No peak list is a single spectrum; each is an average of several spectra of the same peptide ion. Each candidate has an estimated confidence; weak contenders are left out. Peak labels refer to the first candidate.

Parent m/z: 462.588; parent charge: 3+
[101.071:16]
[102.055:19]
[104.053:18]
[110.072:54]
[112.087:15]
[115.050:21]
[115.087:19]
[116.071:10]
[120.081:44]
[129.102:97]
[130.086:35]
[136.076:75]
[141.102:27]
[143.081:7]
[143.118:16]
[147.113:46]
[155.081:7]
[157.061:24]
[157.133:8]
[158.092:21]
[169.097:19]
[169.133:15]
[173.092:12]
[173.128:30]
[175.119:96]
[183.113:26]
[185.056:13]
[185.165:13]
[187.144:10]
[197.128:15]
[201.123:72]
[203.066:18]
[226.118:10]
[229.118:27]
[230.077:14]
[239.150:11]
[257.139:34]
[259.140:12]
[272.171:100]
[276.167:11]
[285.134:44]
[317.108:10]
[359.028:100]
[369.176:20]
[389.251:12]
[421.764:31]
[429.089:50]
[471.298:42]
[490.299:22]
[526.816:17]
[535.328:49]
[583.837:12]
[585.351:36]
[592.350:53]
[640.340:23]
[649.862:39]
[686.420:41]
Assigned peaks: 101.071 imm(Q); 112.087 imm(R-NH3); 158.092 y1-NH3; 175.119 y1; 185.056 b2-H2O; 203.066 b2; 259.140 y2-NH3; 276.167 y2; 317.108 b3; 389.251 y3; 421.764 y7++; 471.298 y8++; 490.299 y4; 526.816 y9-NH3++; 535.328 y9++; 583.837 y10-NH3++; 592.350 y10++; 649.862 y11++; 686.420 y6
ID: SN(+0.98)NQVRPVTLTR (almost certain, 99%)
Backbone bonds with an ion: 10 of 11 | From protein: Truncated inactive ribonuclease PH (rph, P0CG19) | Organism: Escherichia coli | Stretches of unproven order: P7-V8

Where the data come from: Species sampled: Escherichia coli. Fragment ions were generated by HCD.